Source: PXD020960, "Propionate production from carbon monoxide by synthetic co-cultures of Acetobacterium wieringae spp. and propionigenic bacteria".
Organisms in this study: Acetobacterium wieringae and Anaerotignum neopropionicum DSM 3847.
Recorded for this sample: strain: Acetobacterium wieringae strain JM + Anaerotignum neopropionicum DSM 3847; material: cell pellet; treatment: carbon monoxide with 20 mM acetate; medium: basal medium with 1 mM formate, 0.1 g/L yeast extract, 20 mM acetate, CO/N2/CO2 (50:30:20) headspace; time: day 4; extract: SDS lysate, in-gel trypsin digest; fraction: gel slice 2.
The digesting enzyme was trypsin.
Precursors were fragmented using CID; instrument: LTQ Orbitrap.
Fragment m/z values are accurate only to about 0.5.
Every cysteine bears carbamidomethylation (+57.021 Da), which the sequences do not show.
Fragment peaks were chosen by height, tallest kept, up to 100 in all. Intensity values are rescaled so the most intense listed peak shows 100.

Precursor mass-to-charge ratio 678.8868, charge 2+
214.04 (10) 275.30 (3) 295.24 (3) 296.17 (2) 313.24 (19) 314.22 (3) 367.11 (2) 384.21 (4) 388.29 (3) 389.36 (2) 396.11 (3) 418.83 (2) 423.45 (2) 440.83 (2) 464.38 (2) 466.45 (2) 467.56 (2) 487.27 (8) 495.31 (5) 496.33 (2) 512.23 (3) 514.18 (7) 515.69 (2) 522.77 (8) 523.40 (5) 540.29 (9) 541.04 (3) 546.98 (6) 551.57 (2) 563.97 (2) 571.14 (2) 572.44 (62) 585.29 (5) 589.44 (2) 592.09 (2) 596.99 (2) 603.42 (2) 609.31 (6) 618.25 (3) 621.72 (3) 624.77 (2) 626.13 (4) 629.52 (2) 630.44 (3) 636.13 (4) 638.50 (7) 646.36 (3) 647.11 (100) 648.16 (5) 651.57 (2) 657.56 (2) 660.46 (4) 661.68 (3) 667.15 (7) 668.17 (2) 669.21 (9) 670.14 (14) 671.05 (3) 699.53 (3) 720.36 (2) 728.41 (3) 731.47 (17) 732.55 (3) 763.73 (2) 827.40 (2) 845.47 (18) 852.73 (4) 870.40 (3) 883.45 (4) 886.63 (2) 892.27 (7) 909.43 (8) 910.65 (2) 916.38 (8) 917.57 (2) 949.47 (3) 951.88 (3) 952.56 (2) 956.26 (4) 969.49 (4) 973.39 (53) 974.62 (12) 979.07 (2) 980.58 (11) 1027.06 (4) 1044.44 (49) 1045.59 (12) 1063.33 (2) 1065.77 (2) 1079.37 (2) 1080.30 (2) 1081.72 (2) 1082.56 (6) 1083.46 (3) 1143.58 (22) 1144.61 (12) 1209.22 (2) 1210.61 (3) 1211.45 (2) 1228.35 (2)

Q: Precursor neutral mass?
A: Computed: 1355.759 Da. Method: (m/z − 1.00728) × 2.

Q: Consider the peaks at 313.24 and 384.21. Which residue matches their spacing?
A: Observed difference: 70.97. Matching residue: alanine (A). Residue mass: 71.04.

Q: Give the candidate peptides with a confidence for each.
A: NVVAGANPM[+15.9949]VLKK [very high]

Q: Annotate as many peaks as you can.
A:
| m/z | ion |
|---|---|
| 275.30 | y2 |
| 388.29 | y3 |
| 487.27 | y4 |
| 731.47 | y6 |
| 845.47 | y7 |
| 916.38 | y8 |
| 973.39 | y9 |
| 1044.44 | y10 |
| 522.77 | y10^2 |
| 1143.58 | y11 |
| 572.44 | y11^2 |
| 214.04 | b2 |
| 313.24 | b3 |
| 384.21 | b4 |
| 512.23 | b6 |
| 626.13 | b7 |
| 870.40 | b9 |
| 969.49 | b10 |
| 1082.56 | b11 |
| 1210.61 | b12 |
| 295.24 | b3-H2O |
| 495.31 | b6-NH3 |
| 609.31 | b7-NH3 |
| 670.14 | prec-H2O^2 |
| 496.33 | b6-NH3 isotope |
| 732.55 | y6 isotope |
| 917.57 | y8 isotope |
| 1045.59 | y10 isotope |
| 1083.46 | b11 isotope |
| 1144.61 | y11 isotope |
| 1211.45 | b12 isotope |

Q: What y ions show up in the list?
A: y2, y3, y4, y6, y7, y8, y9, y10 and y11.

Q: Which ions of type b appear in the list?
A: b2, b3, b4, b6, b7, b9, b10, b11 and b12.